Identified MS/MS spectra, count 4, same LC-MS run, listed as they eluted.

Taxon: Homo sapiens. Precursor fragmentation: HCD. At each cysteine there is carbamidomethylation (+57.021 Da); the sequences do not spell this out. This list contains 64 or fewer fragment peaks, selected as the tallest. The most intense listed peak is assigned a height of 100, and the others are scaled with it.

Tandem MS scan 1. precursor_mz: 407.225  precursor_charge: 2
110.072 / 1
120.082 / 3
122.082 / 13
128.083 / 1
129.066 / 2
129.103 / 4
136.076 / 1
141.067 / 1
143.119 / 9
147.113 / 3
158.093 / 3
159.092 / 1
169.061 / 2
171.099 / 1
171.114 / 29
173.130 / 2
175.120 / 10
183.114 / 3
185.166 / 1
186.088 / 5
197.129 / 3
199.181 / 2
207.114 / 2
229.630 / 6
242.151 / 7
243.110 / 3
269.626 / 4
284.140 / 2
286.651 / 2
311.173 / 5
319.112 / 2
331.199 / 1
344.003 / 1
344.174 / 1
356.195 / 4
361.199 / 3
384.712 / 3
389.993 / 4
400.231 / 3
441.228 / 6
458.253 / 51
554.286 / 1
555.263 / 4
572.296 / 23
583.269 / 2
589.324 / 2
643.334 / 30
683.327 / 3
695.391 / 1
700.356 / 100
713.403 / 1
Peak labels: 129.066 (int GA); 143.119 (a2); 158.093 (y1-NH3); 159.092 (Imm-W); 171.114 (b2); 175.120 (y1); 186.088 (int AN); 242.151 (b3); 243.110 (int GAN); 284.140 (int PW); 286.651 (y4++); 344.174 (y2-NH3); 356.195 (b4); 361.199 (y2); 441.228 (y3-NH3); 458.253 (y3); 554.286 (y4-H2O); 572.296 (y4); 643.334 (y5); 683.327 (y6-NH3); 700.356 (y6)
Peptide call: LGANPWR
Confidence in the match: almost certain
Share of listed intensity explained: 78%

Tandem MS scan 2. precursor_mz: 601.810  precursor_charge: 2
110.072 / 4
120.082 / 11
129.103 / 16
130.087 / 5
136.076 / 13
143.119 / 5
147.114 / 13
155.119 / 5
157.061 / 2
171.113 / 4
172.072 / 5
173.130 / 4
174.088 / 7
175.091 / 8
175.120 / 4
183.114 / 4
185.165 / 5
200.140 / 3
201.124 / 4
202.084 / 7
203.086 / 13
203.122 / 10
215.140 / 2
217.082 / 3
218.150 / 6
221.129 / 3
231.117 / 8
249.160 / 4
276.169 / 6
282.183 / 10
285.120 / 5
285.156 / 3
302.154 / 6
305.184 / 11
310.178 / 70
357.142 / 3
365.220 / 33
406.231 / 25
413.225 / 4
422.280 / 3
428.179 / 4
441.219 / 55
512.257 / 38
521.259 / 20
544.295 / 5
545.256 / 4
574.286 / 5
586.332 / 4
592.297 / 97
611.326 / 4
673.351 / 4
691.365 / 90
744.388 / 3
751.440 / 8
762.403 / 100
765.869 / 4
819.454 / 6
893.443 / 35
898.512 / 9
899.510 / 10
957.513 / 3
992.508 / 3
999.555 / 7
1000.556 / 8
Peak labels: 129.103 (y1-H2O); 130.087 (y1-NH3); 143.119 (int AV-CO); 147.114 (y1); 171.113 (int AV); 175.091 (int MA-CO); 183.114 (a2); 200.140 (y2-H2O); 201.124 (y2-NH3); 203.086 (int MA); 203.122 (int VM-CO); 217.082 (int DT); 218.150 (y2); 231.117 (int VM); 282.183 (a3); 302.154 (int VMA); 305.184 (y3); 310.178 (b3); 406.231 (y4); 413.225 (a4); 441.219 (b4); 512.257 (b5); 521.259 (y5); 574.286 (y6-H2O); 592.297 (y6); 611.326 (b6); 673.351 (y7-H2O); 691.365 (y7); 744.388 (y8-H2O); 762.403 (y8); 893.443 (y9); 992.508 (y10)
Peptide call: (pyro)-QVVMAVADTSAK
Confidence in the match: almost certain
Share of listed intensity explained: 77%

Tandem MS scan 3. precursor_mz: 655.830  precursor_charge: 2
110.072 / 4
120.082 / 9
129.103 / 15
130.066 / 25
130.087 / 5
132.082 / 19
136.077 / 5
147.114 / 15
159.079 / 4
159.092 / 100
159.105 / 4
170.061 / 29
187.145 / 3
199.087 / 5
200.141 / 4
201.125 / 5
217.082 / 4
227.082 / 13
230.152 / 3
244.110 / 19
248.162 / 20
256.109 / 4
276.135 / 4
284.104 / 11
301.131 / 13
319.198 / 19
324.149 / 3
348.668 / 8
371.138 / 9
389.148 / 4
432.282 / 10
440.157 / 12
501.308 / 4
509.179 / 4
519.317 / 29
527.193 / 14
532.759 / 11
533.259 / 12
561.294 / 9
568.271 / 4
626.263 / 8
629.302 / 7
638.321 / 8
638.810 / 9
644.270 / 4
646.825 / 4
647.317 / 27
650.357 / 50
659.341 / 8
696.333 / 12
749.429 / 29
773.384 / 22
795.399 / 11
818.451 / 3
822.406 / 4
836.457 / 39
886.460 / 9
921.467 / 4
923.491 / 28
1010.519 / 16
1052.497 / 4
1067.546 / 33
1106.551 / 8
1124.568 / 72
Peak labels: 129.103 (y1-H2O); 130.087 (y1-NH3); 147.114 (y1); 159.092 (Imm-W); 201.125 (int SL); 230.152 (y2-H2O); 244.110 (b2); 248.162 (y2); 301.131 (b3); 319.198 (y3); 432.282 (y4); 501.308 (y5-H2O); 519.317 (y5); 646.825 (precursor-H2O++); 647.317 (precursor-NH3++); 650.357 (y6); 749.429 (y7); 818.451 (y8-H2O); 836.457 (y8); 923.491 (y9); 1010.519 (y10); 1067.546 (y11); 1106.551 (y12-H2O); 1124.568 (y12)
Peptide call: WGGSSSVMSLATK
Confidence in the match: almost certain
Share of listed intensity explained: 62%

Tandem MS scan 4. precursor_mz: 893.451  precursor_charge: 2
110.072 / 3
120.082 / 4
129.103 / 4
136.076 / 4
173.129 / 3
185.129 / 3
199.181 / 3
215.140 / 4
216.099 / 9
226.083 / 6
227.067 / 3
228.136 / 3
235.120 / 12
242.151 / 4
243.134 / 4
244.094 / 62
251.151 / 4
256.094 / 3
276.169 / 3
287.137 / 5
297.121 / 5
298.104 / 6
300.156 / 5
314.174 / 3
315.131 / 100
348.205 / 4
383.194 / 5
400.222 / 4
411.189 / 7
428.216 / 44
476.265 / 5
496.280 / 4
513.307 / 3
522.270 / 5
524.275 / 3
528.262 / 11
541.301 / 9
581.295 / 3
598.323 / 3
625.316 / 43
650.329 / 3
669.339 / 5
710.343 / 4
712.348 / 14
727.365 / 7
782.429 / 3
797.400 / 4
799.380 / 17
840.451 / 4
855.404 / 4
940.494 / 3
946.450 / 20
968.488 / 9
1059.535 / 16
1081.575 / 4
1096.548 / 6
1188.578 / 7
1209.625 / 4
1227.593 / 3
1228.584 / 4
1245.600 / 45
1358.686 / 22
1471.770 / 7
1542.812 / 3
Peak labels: 110.072 (Imm-H); 120.082 (Imm-F); 185.129 (int AL); 215.140 (int EL-CO); 216.099 (a2); 226.083 (b2-H2O); 227.067 (b2-NH3); 235.120 (int PH); 242.151 (int LQ); 243.134 (int EL); 244.094 (b2); 251.151 (int HL); 287.137 (a3); 297.121 (b3-H2O); 298.104 (b3-NH3); 300.156 (int LGE); 314.174 (int EAL); 315.131 (b3); 348.205 (int PHL); 400.222 (a4); 411.189 (b4-NH3); 428.216 (b4); 476.265 (int PHLQ); 513.307 (a5); 524.275 (b5-NH3); 528.262 (y4); 541.301 (b5); 581.295 (b6-NH3); 598.323 (b6); 625.316 (y5); 710.343 (b7-NH3); 712.348 (y6); 727.365 (b7); 799.380 (y7); 840.451 (b8); 946.450 (y8); 1059.535 (y9); 1188.578 (y10); 1227.593 (y11-H2O); 1228.584 (y11-NH3); 1245.600 (y11); 1358.686 (y12); 1471.770 (y13); 1542.812 (y14)
Peptide call: NEALLGELFSSPHLQM
Confidence in the match: almost certain
Share of listed intensity explained: 87%